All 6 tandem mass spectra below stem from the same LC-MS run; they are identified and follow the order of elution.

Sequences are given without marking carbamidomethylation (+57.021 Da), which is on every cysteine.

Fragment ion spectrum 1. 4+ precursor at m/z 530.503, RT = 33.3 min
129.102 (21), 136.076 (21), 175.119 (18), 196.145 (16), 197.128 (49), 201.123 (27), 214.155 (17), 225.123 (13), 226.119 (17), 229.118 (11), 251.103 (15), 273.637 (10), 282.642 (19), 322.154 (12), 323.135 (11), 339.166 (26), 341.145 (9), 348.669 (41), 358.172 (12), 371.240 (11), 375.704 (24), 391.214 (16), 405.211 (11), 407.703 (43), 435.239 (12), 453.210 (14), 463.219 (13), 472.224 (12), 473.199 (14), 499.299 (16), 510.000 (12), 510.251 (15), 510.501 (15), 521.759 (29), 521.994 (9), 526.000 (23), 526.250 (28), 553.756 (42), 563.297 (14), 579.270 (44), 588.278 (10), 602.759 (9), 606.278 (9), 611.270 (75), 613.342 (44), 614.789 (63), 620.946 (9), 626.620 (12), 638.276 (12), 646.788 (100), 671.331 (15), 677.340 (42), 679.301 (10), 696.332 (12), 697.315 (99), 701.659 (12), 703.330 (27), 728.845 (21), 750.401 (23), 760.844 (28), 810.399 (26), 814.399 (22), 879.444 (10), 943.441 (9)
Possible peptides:
  QLDNKDIADYEHNQLM(ox)R [0.99]
Annotation:
129.102 21 ?
136.076 21 Y immonium
175.119 18 y1
196.145 16 ?
197.128 49 ?
201.123 27 int. LD-CO
214.155 17 a2
225.123 13 b2-NH3
226.119 17 ?
229.118 11 int. LD
251.103 15 ?
273.637 10 y4-NH3++
282.642 19 ?
322.154 12 y2
323.135 11 ?
339.166 26 b3-H2O
341.145 9 ?
348.669 41 b6-H2O++
358.172 12 int. DNK
371.240 11 y3-CH4SO
375.704 24 y6-CH4SO++
391.214 16 ?
405.211 11 b7-H2O++
407.703 43 y6++
435.239 12 y3
453.210 14 b4-H2O
463.219 13 y7-H2O++
472.224 12 y7++
473.199 14 int. DNKD
499.299 16 y4-CH4SO
510.000 12 ?
510.251 15 ?
510.501 15 ?
521.759 29 y8-CH4SO++
521.994 9 ?
526.000 23 p-H2O++++
526.250 28 p-NH3++++
553.756 42 y8++
563.297 14 y4
579.270 44 y9-CH4SO++
588.278 10 y14+++
602.759 9 y9-NH3++
606.278 9 ?
611.270 75 y9++
613.342 44 y5-CH4SO
614.789 63 y10-CH4SO++
620.946 9 ?
626.620 12 y15+++
638.276 12 y10-NH3++
646.788 100 y10++
671.331 15 y11-CH4SO++
677.340 42 y5
679.301 10 ?
696.332 12 b6-H2O
697.315 99 b6-NH3
701.659 12 ?
703.330 27 y11++
728.845 21 y12-CH4SO++
750.401 23 y6-CH4SO
760.844 28 y12++
810.399 26 b7-NH3
814.399 22 y6
879.444 10 y7-CH4SO
943.441 9 y7

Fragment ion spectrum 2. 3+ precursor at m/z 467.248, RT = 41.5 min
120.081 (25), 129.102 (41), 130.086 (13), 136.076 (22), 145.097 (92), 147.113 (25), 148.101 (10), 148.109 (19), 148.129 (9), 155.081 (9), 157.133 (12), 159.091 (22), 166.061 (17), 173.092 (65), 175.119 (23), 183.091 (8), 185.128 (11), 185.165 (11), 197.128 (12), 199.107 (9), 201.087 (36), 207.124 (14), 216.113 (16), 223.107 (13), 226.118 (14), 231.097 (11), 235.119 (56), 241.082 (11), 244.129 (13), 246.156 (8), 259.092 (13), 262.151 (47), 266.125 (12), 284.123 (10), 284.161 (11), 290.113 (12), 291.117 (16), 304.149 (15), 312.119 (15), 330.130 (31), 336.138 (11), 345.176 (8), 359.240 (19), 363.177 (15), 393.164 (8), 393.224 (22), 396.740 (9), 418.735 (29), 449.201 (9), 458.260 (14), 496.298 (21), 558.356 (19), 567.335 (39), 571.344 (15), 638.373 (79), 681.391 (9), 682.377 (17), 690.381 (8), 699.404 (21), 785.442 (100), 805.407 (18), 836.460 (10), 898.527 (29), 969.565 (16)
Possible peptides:
  TAEEAIFAAHLAR [0.99]
Annotation:
120.081 25 F immonium
129.102 41 ?
130.086 13 ?
136.076 22 ?
145.097 92 a2
147.113 25 ?
148.101 10 ?
148.109 19 ?
148.129 9 ?
155.081 9 b2-H2O
157.133 12 int. AI-CO
159.091 22 ?
166.061 17 ?
173.092 65 b2
175.119 23 y1
183.091 8 ?
185.128 11 int. AI
185.165 11 ?
197.128 12 ?
199.107 9 ?
201.087 36 int. AE
207.124 14 ?
216.113 16 ?
223.107 13 ?
226.118 14 ?
231.097 11 int. EE-CO
235.119 56 ?
241.082 11 int. EE-H2O
244.129 13 ?
246.156 8 y2
259.092 13 int. EE
262.151 47 ?
266.125 12 ?
284.123 10 b3-H2O
284.161 11 ?
290.113 12 ?
291.117 16 ?
304.149 15 ?
312.119 15 int. AEE-H2O
330.130 31 int. AEE
336.138 11 ?
345.176 8 ?
359.240 19 y3
363.177 15 ?
393.164 8 ?
393.224 22 y7++
396.740 9 ?
418.735 29 ?
449.201 9 ?
458.260 14 ?
496.298 21 y4
558.356 19 ?
567.335 39 y5
571.344 15 ?
638.373 79 y6
681.391 9 ?
682.377 17 ?
690.381 8 ?
699.404 21 ?
785.442 100 y7
805.407 18 ?
836.460 10 ?
898.527 29 y8
969.565 16 y9

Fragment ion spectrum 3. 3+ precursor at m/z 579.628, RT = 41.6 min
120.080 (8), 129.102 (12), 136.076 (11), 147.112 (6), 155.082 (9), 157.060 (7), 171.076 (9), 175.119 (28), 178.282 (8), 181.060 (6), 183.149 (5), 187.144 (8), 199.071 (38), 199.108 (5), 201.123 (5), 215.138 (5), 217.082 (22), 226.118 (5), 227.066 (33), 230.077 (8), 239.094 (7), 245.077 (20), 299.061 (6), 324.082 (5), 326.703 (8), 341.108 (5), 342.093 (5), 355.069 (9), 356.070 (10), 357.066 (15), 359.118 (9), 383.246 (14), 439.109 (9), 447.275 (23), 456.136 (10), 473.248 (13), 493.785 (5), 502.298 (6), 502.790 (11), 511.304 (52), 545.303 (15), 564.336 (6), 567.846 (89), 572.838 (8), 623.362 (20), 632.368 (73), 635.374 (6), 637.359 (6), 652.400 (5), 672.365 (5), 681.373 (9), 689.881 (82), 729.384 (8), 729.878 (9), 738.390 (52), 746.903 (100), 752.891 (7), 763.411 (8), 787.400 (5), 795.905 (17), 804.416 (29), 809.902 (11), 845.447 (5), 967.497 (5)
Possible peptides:
  (ac)-SDNDELQQIAHLRR [0.99]
Annotation:
120.080 8 ?
129.102 12 ?
136.076 11 ?
147.112 6 ?
155.082 9 ?
157.060 7 ?
171.076 9 ?
175.119 28 y1
178.282 8 ?
181.060 6 ?
183.149 5 ?
187.144 8 ?
199.071 38 ?
199.108 5 ?
201.123 5 ?
215.138 5 ?
217.082 22 a2
226.118 5 ?
227.066 33 b2-H2O
230.077 8 int. DN
239.094 7 ?
245.077 20 b2
299.061 6 ?
324.082 5 ?
326.703 8 y5++
341.108 5 b3-H2O
342.093 5 b3-NH3
355.069 9 ?
356.070 10 ?
357.066 15 ?
359.118 9 b3
383.246 14 y6++
439.109 9 ?
447.275 23 y7++
456.136 10 b4-H2O
473.248 13 ?
493.785 5 ?
502.298 6 ?
502.790 11 y8-NH3++
511.304 52 y8++
545.303 15 ?
564.336 6 y4-NH3
567.846 89 y9++
572.838 8 ?
623.362 20 y10-H2O++
632.368 73 y10++
635.374 6 y5-NH3
637.359 6 ?
652.400 5 y5
672.365 5 ?
681.373 9 y11-NH3++
689.881 82 y11++
729.384 8 ?
729.878 9 ?
738.390 52 y12-NH3++
746.903 100 y12++
752.891 7 ?
763.411 8 ?
787.400 5 ?
795.905 17 y13-NH3++
804.416 29 y13++
809.902 11 ?
845.447 5 ?
967.497 5 ?

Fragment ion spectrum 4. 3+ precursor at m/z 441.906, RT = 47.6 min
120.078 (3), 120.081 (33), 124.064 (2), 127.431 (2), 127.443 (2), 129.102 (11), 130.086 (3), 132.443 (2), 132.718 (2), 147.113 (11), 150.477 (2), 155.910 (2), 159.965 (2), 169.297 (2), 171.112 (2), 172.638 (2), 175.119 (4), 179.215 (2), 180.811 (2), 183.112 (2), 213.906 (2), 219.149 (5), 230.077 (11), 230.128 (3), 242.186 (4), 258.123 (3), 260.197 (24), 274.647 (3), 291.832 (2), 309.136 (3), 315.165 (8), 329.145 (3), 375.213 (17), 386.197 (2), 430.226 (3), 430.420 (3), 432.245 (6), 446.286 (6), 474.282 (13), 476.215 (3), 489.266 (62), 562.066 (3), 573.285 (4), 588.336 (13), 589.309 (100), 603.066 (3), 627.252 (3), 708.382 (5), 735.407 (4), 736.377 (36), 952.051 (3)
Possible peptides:
  RFAVDFVGGDLK [0.99]
Annotation:
120.078 3 ?
120.081 33 F immonium
124.064 2 ?
127.431 2 ?
127.443 2 ?
129.102 11 y1-H2O
130.086 3 y1-NH3
132.443 2 ?
132.718 2 ?
147.113 11 y1
150.477 2 ?
155.910 2 ?
159.965 2 ?
169.297 2 ?
171.112 2 int. AV
172.638 2 ?
175.119 4 ?
179.215 2 ?
180.811 2 ?
183.112 2 ?
213.906 2 ?
219.149 5 ?
230.077 11 int. GGD
230.128 3 ?
242.186 4 y2-H2O
258.123 3 ?
260.197 24 y2
274.647 3 ?
291.832 2 ?
309.136 3 ?
315.165 8 ?
329.145 3 int. VGGD
375.213 17 b3
386.197 2 ?
430.226 3 ?
430.420 3 ?
432.245 6 y4
446.286 6 a4
474.282 13 b4
476.215 3 ?
489.266 62 y5
562.066 3 ?
573.285 4 ?
588.336 13 y6
589.309 100 b5
603.066 3 ?
627.252 3 ?
708.382 5 a6
735.407 4 y7
736.377 36 b6
952.051 3 ?

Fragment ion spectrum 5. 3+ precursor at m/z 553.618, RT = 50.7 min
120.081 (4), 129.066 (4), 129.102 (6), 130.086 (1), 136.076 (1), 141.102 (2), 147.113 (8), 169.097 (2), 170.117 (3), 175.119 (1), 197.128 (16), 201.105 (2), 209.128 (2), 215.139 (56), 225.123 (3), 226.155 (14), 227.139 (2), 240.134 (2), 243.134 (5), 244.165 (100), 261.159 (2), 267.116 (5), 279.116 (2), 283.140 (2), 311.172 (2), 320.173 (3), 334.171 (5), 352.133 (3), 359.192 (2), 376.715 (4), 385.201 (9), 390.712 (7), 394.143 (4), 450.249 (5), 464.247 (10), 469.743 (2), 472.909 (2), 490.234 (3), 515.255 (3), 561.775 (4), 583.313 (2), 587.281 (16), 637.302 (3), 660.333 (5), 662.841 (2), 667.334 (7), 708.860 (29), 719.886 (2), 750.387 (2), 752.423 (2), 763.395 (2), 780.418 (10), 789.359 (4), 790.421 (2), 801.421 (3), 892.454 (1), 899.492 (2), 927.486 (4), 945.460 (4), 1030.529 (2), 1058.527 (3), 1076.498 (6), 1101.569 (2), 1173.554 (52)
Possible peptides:
  EIPMRPGQLFMDPK [0.99]
Annotation:
120.081 4 F immonium
129.066 4 ?
129.102 6 y1-H2O
130.086 1 y1-NH3
136.076 1 ?
141.102 2 ?
147.113 8 y1
169.097 2 ?
170.117 3 ?
175.119 1 ?
197.128 16 ?
201.105 2 ?
209.128 2 ?
215.139 56 a2
225.123 3 b2-H2O
226.155 14 y2-H2O
227.139 2 y2-NH3
240.134 2 ?
243.134 5 b2
244.165 100 y2
261.159 2 int. LF
267.116 5 ?
279.116 2 int. FM
283.140 2 int. PGQ
311.172 2 ?
320.173 3 ?
334.171 5 ?
352.133 3 ?
359.192 2 y3
376.715 4 ?
385.201 9 int. PMR
390.712 7 ?
394.143 4 int. FMD
450.249 5 ?
464.247 10 ?
469.743 2 ?
472.909 2 y12+++
490.234 3 y4
515.255 3 ?
561.775 4 ?
583.313 2 ?
587.281 16 ?
637.302 3 y5
660.333 5 y11++
662.841 2 ?
667.334 7 int. PMRPGQ
708.860 29 y12++
719.886 2 ?
750.387 2 y6
752.423 2 ?
763.395 2 b7-H2O
780.418 10 ?
789.359 4 ?
790.421 2 ?
801.421 3 ?
892.454 1 ?
899.492 2 ?
927.486 4 ?
945.460 4 ?
1030.529 2 ?
1058.527 3 ?
1076.498 6 ?
1101.569 2 ?
1173.554 52 ?

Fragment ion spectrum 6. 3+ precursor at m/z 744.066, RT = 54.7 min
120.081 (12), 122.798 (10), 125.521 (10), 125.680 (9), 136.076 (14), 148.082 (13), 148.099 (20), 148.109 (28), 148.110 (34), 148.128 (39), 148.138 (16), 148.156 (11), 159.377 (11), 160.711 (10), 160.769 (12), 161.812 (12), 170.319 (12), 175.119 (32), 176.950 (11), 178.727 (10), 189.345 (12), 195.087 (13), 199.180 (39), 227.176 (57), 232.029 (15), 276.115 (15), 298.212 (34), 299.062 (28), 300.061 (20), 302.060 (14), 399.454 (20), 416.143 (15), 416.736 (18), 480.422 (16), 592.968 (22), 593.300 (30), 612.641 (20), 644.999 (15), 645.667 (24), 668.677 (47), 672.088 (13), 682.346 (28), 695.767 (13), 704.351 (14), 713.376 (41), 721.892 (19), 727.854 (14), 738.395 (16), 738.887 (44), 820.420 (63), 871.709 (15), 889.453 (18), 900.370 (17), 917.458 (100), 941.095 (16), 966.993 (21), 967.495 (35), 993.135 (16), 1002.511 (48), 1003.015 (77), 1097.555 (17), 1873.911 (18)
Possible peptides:
  LLAVGHYLESTVDIAESTRR [0.90]
Annotation:
120.081 12 ?
122.798 10 ?
125.521 10 ?
125.680 9 ?
136.076 14 Y immonium
148.082 13 ?
148.099 20 ?
148.109 28 ?
148.110 34 ?
148.128 39 ?
148.138 16 ?
148.156 11 ?
159.377 11 ?
160.711 10 ?
160.769 12 ?
161.812 12 ?
170.319 12 ?
175.119 32 y1
176.950 11 ?
178.727 10 ?
189.345 12 ?
195.087 13 ?
199.180 39 a2
227.176 57 b2
232.029 15 ?
276.115 15 ?
298.212 34 b3
299.062 28 ?
300.061 20 ?
302.060 14 ?
399.454 20 ?
416.143 15 ?
416.736 18 y7++
480.422 16 ?
592.968 22 ?
593.300 30 ?
612.641 20 ?
644.999 15 y17+++
645.667 24 ?
668.677 47 y18+++
672.088 13 ?
682.346 28 y12++
695.767 13 ?
704.351 14 ?
713.376 41 ?
721.892 19 ?
727.854 14 ?
738.395 16 p-NH3+++
738.887 44 y13++
820.420 63 y14++
871.709 15 ?
889.453 18 ?
900.370 17 ?
917.458 100 y16++
941.095 16 ?
966.993 21 y17++
967.495 35 y17++ 13C
993.135 16 ?
1002.511 48 y18++
1003.015 77 y18++ 13C
1097.555 17 ?
1873.911 18 ?

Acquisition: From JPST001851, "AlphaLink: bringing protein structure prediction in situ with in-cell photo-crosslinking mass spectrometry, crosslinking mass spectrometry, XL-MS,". The sample derives from Escherichia coli. Conditions of this sample: run type: fraction series; strain: K12; material: cells; treatment: photo-leucine labelling and in-cell UV crosslinking; dose: 0.75 mM photo-leucine; time: 22 h growth; medium: M9 minimal medium with 0.2% glucose; extract: membrane fraction, crosslinked peptides enriched by SCX and SEC; fraction: SCX20_SEC10. Proteins were subjected to digestion with trypsin. Data were collected on Orbitrap Fusion Lumos.